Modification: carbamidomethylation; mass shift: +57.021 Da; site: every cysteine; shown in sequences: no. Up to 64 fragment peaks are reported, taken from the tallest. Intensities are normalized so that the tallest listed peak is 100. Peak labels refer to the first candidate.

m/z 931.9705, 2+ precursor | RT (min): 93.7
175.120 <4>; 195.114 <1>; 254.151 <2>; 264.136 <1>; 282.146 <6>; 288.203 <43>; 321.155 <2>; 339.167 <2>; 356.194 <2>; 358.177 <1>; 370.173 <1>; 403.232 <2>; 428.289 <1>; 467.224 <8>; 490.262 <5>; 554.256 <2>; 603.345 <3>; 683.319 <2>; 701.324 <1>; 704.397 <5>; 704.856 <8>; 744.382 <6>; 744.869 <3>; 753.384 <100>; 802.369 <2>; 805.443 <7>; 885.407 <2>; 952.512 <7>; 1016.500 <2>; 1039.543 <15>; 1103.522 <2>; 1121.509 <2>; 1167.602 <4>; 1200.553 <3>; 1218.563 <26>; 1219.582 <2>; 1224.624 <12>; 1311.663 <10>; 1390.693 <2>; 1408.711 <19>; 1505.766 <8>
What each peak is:
175.120: y1 +R
288.203: y2 +L
403.232: y3 +D
490.262: y4 +S
603.345: y5 +L
704.397: y6 +T
805.443: y7 +T
952.512: y8 +F
1039.543: y9 +S
1167.602: y10 +Q
1224.624: y11 +G
1311.663: y12 +S
1408.711: y13 +P
704.856: y13^2+
1505.766: y14 +P
753.384: y14^2+
358.177: b3 +[Gln->pyro-Glu]-QFV
1390.693: y13-H2O
744.382: y14-H2O^2+
744.869: y14-NH3^2+
195.114: int(PP)
264.136: int(PPS-H2O)
282.146: int(PPS)
339.167: int(PPSG)
370.173: int(PSGQ)
467.224: int(PPSGQ)
554.256: int(PPSGQS)
Peptide candidates:
- [Gln->pyro-Glu]-QFVPPSGQSFTTLSDLR | very high, 99%
Formula: C84H127N21O27; Calculated mass: 1861.9210 Da; Intensity explained: 85%; Species: Sordaria macrospora; Neutral mass: 1861.926 Da

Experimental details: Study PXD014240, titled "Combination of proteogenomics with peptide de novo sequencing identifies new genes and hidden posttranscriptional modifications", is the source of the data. The sample was sourced from Sordaria macrospora. The sample: strain: R19027 (wild type); genotype: wild type; genome: PRJNA391581; material: mycelium; time: 7 days; medium: BMM liquid medium; method: trypsin digestion, pH 8. Proteins were digested with trypsin.